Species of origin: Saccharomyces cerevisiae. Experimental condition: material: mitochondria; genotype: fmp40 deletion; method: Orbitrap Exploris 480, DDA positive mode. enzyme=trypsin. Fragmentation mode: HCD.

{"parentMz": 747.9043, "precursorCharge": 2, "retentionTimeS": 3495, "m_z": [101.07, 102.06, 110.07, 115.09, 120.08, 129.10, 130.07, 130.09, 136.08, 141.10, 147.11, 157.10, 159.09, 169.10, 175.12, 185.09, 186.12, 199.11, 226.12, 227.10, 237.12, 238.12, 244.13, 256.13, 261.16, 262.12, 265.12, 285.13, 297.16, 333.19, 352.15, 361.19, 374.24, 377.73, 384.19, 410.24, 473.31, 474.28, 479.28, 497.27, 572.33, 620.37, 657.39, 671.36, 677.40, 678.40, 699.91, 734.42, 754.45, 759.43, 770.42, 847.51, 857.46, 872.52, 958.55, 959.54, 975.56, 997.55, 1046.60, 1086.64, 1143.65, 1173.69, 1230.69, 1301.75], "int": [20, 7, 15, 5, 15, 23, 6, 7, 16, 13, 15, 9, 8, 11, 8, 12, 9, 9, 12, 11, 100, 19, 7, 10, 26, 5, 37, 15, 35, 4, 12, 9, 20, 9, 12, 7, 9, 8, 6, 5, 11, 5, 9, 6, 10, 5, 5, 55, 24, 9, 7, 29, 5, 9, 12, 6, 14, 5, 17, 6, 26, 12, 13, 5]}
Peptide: TYSPAQIGGFVLNK - very high
Mods: none
Chemical formula: C69H107N17O20
Precursor error: +4.2 ppm
Intensity explained: 70%
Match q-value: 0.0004
Peptide ends: one end was not made by the enzyme
Fragment annotation:
- a2, 237.12
- y7, 734.42
- b2, 265.12
- int(PAQ), 297.16
- y8, 847.51
- y2, 261.16
- y11, 1143.65
- y1-H2O, 129.10
- y3, 374.24
- imm(Q), 101.07
- y10, 1046.60
- imm(Y), 136.08
- y1, 147.11
- imm(F), 120.08
- y9, 975.56
- y12, 1230.69
- int(PA-CO), 141.10
- int(SPAQ), 384.19
- b3, 352.15
- int(SP), 185.09
- y9-NH3, 958.55
- int(PA), 169.10
- y11++, 572.33
- y6, 677.40
- int(SPA), 256.13
- y4, 473.31
- int(GGFV), 361.19
- int(SP-CO), 157.10
- y1-NH3, 130.09
- int(PAQI), 410.24
- y2-NH3, 244.13
- y5, 620.37
- int(GGF), 262.12